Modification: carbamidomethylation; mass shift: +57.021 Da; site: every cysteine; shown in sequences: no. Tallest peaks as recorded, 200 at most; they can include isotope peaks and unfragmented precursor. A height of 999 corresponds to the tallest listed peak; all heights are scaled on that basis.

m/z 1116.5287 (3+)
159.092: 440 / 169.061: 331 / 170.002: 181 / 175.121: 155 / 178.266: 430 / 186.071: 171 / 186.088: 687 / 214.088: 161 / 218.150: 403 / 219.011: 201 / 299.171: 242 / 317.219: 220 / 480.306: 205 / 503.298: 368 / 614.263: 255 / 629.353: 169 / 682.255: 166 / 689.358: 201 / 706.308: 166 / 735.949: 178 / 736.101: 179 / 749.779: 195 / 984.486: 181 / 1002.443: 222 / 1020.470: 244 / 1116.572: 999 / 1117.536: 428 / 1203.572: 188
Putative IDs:
1. GQLSDDEKFLFVDKNFM[+15.9949]NSPMAQADWVAK, probability 0.70
2. GQLSDDEKFLFVDKNFMNSPM[+15.9949]AQADWVAK, probability 0.15
Source protein: Myosin-11 (Myh11, O08638)
Protein's organism: Mus musculus
Measured neutral mass: 3346.564 Da
Peak labels (best match): 186.09 b2 | 159.09 imm. W | 218.15 y2 | 503.30 y4 | 169.06 b2-NH3 | 614.26 int. PMAQAD | 1020.47 b9 | 299.17 b3 | 317.22 y3 | 689.36 y6

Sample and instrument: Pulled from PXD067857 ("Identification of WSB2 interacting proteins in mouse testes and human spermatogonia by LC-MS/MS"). Species in the dataset: Homo sapiens and Mus musculus. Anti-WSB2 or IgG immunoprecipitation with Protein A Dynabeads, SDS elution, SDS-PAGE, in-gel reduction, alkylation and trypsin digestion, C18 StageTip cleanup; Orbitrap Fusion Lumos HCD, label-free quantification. The sample: material: testis lysate; treatment: control IgG pull-down. The sample was digested using trypsin. Instrument = Orbitrap Fusion Lumos. Processing: isotope clusters collapsed and converted to charge 1; other peaks left as measured.